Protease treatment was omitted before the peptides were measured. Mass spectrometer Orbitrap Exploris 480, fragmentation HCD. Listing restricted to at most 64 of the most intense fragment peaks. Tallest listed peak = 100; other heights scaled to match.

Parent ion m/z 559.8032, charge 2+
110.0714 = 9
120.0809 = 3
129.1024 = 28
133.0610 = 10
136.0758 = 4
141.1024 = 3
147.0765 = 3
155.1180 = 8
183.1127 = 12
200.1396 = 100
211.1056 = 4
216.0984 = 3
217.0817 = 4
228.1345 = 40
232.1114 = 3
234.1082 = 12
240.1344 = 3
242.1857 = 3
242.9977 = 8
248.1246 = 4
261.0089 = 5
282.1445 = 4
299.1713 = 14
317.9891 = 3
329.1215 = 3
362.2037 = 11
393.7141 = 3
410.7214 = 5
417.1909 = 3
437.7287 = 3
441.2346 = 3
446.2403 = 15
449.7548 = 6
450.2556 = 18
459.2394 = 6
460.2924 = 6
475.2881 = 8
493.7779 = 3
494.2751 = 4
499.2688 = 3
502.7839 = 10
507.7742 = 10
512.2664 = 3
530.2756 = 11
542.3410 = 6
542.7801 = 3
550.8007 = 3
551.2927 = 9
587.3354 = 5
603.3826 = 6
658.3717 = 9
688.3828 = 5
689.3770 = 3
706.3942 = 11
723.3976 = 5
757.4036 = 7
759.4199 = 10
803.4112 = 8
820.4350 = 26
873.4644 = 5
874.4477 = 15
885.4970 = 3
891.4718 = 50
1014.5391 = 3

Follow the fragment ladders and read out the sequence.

Precursor m/z = 559.8032, charge = 2+, neutral mass = 1117.592 Da.

Reading the y ions from the C-terminus, with water plus a proton (19.018) as the start:
y1 133.0610: +114.0432 = N
y2 234.1082: +101.0472 = T
y3 362.2037: +128.0955 = K
y4 475.2881: +113.0844 = L/I
y5 603.3826: +128.0945 = K
y6 706.3942: +103.0116 = C
y7 820.4350: +114.0408 = N
y8 891.4718: +71.0368 = A
Last y ion to whole peptide (MH+): 227.13 = a gap that may be A + R, or L/I + N, or Q + V (this step gives no order)

b-ion series, N-terminus onward, starting at 1.007 (a proton):
b2 228.1345: +227.1272 = a gap that may be A + R, or L/I + N, or Q + V (this step gives no order)
b3 299.1713: +71.0368 = A
b(n) 757.4036: +458.2323 = a stretch that the mass alone does not identify
b(n) 885.4970: +128.0934 = K
Final b -> MH+ less water: 215.09 = a gap that may be N + T, or Q + S (this step gives no order)

So far the sequence reads <227.1272>ANCKLKTN, with masses in place of the unread parts. Mass does not tell L from I, so L stands for either.

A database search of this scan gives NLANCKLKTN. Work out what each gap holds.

227.1272 Da is NL, whose residues add up to 227.127.
Total: 1117.591 Da calculated, 1117.592 Da from the precursor.

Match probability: 99%
Annotated peaks:
- y1, 133.06
- a2, 200.14
- b2-NH3, 211.11
- y2-H2O, 216.10
- y2-NH3, 217.08
- b2, 228.13
- int CK, 232.11
- y2, 234.11
- int KL, 242.19
- b3-NH3, 282.14
- b3, 299.17
- y3, 362.20
- y7 2+, 410.72
- int ANCK, 417.19
- y8-NH3 2+, 437.73
- y8 2+, 446.24
- int NCKL, 459.24
- y4, 475.29
- b9 2+, 493.78
- b9 2+ iso1, 494.28
- y9 2+, 502.78
- precursor-H2O 2+, 550.80
- precursor-NH3 2+, 551.29
- y5, 603.38
- y6-H2O, 688.38
- y6, 706.39
- b7, 757.40
- y7-NH3, 803.41
- y7, 820.44
- y8-H2O, 873.46
- y8-NH3, 874.45
- b8, 885.50
- y8, 891.47